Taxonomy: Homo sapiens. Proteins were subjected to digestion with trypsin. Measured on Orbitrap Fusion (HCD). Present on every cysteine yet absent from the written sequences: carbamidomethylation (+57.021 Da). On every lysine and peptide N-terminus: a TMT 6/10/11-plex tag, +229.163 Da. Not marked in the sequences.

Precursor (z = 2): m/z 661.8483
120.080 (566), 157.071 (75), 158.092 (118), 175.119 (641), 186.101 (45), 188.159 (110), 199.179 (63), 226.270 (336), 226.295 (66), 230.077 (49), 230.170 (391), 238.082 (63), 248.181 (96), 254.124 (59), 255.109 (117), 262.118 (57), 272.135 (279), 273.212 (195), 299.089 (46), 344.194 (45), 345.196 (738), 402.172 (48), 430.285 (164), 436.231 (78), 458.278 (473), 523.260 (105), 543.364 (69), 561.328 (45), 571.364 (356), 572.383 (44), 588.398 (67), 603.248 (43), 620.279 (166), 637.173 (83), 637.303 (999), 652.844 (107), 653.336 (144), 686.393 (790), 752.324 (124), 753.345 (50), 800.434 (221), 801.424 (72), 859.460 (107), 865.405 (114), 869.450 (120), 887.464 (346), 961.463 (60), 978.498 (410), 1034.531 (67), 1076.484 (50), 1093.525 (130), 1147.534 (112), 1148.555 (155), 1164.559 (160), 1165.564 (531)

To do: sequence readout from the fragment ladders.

Precursor (2+) at m/z 661.8483: neutral mass 1321.682 Da.

y-ion ladder, read starting at the C-terminus, from H2O plus a proton (19.018):
y1 175.119: +156.101 = R
y3 436.231: +261.112 = a gap, perhaps F + N
y4 523.260: +87.029 = S
y5 637.303: +114.043 = N
y6 752.324: +115.021 = D
y7 865.405: +113.081 = L/I
y8 978.498: +113.093 = L/I
What remains between the final y ion and the whole peptide (MH+)? 344.19 = D with the terminal +229.16

b ladder as read from the N-terminus, with a proton (1.007) as the base:
b1 345.196: +344.189 = D with the terminal +229.16
b2 458.278: +113.082 = L/I
b3 571.364: +113.086 = L/I
b4 686.393: +115.029 = D
b5 800.434: +114.041 = N
b6 887.464: +87.030 = S
b7 1034.531: +147.067 = F
How far from the last b ion to MH+ minus water? 270.15 = a gap, perhaps N + R

b 1034.531 plus y 175.119 differs from the neutral mass plus two protons by 114.05 = N

The spectrum matches DLIDNSFNR, whose calculated mass is 1321.683 Da. Telling L from I takes more than these masses.

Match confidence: 99%
Annotation: y1 175.119; y3 436.231; y4 523.260; y5 637.303; y6 752.324; y7 865.405; y8 978.498; b1 345.196; b2 458.278; b3 571.364; b4 686.393; b5 800.434; b6 887.464; b7 1034.531; y1-NH3 158.092; y2-NH3 272.135; y5-NH3 620.279; y8-NH3 961.463; b6-H2O 869.450; a2 430.285; a3 543.364; precursor-H2O 2+ 652.844; precursor-NH3 2+ 653.336; internal-DN 230.077; internal-FN 262.118; imm. F 120.080; tag ion 230.170